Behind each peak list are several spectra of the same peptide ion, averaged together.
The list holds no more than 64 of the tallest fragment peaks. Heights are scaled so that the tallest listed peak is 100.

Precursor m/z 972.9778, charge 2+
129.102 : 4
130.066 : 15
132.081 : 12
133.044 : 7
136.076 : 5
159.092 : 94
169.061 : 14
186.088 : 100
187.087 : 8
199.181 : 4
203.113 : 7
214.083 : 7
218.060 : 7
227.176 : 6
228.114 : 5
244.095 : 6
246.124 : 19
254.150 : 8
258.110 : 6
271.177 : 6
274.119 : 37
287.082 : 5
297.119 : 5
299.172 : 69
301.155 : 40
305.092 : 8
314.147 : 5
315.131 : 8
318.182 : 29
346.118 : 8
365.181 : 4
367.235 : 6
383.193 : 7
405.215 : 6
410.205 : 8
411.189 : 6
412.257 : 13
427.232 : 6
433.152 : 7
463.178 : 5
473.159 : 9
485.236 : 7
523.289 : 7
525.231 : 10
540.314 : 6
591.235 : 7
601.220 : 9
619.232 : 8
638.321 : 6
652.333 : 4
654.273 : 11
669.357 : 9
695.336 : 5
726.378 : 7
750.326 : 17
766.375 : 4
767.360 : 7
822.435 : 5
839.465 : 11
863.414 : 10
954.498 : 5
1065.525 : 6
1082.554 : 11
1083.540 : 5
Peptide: GQILQEGINELGAGC[Carbamidomethyl]SWL [almost certain, 99%]
Elemental formula: C84H133N23O28S
Calculated monoisotopic mass: 1943.9411 Da
Intensity explained: 69%
Source protein: Pyruvate dehydrogenase E1 component (aceE, P0AFG8)
Species: Escherichia coli
Annotated peaks: 133.044 immonium C(cam), 159.092 immonium W, 169.061 b2-NH3, 186.088 b2, 199.181 internal-IL-CO, 218.060 internal-GC[Carbamidomethyl], 227.176 internal-IL, 244.095 internal-NE, 246.124 internal-SW-CO, 258.110 internal-QE, 271.177 a3, 274.119 internal-SW, 287.082 internal-GC[Carbamidomethyl]S-H2O, 297.119 internal-QEG-H2O, 299.172 b3, 305.092 internal-GC[Carbamidomethyl]S, 315.131 internal-QEG, 318.182 y2, 346.118 internal-GAGC[Carbamidomethyl], 405.215 y3, 412.257 b4, 523.289 b5-NH3, 540.314 b5, 652.333 b6-NH3, 669.357 b6, 726.378 b7, 750.326 y7, 822.435 b8-NH3, 839.465 b8, 863.414 y8, 1065.525 b10-NH3, 1082.554 b10, 1083.540 b10 13C

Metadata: The biological material was derived from Escherichia coli. The spectra were recorded with HCD fragmentation.